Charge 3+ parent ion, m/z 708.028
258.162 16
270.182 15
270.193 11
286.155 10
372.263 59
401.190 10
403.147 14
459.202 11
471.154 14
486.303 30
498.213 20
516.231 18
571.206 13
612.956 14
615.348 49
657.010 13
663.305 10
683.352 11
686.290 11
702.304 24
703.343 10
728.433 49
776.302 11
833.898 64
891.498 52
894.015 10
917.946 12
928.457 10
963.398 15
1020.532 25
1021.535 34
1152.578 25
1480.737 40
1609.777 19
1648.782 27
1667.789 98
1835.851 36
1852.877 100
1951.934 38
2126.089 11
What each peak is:
1852.877,y(15)
833.898,y(14) 2+
372.263,y(3)
891.498,y(7)
615.348,y(5)
728.433,y(6)
1480.737,y(12)
1951.934,y(16)
1835.851,y(15)-NH3
486.303,y(4)
1648.782,y(14)-H2O
1020.532,y(8)
1609.777,y(13)
258.162,int. VW-CO
270.182,b(3)
403.147,int. GEDT
917.946,y(15)-H2O 2+
683.352,y(11) 2+
286.155,int. VW
Sequence: GIVWGEDTLMEYLENPKK
ID confidence: 99%
Calculated monoisotopic mass: 2121.0452 Da; Explained intensity: 63%; Cleavages seen: 12 of 17; Residues whose order the peaks leave open: G1-I2, T8-M10, P16-K18

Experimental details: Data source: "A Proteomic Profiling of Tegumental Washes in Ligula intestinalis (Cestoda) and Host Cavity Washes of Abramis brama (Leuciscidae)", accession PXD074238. The sample: extract: PBS wash with protease inhibitors. Protease: trypsin. MS instrument: timsTOF Pro.